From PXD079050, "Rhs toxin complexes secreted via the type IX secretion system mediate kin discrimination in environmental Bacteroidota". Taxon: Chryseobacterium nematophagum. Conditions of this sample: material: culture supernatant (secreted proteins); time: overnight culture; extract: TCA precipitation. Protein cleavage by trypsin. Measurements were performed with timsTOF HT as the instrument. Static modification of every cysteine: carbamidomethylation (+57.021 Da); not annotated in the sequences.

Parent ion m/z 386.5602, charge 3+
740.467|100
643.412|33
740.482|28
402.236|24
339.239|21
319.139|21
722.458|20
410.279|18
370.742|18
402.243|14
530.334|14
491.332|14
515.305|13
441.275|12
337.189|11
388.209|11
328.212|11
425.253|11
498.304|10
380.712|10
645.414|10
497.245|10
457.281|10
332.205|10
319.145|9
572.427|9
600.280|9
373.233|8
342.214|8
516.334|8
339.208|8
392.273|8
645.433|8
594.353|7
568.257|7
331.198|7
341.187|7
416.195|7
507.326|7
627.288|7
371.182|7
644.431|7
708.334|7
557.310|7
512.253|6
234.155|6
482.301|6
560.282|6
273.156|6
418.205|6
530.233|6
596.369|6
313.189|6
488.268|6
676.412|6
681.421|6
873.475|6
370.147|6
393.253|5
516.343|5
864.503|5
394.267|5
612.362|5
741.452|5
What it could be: {"FGNVPLKAPSK": "secure, 99%"}
Mods: none | Formula: C54H88N14O14 | Precursor mass error: -1.4 ppm | Order taken from the database: F1-N3, P9-K11
Interpreted peaks:
- 313.19: y3-H2O
- 319.14: b3
- 331.20: y3
- 339.24: int PLK
- 370.74: y7++
- 402.24: y4
- 410.28: int PLKA
- 418.21: b4
- 497.25: b5-H2O
- 507.33: int PLKAP
- 530.33: y5
- 643.41: y6
- 722.46: y7-H2O
- 740.47: y7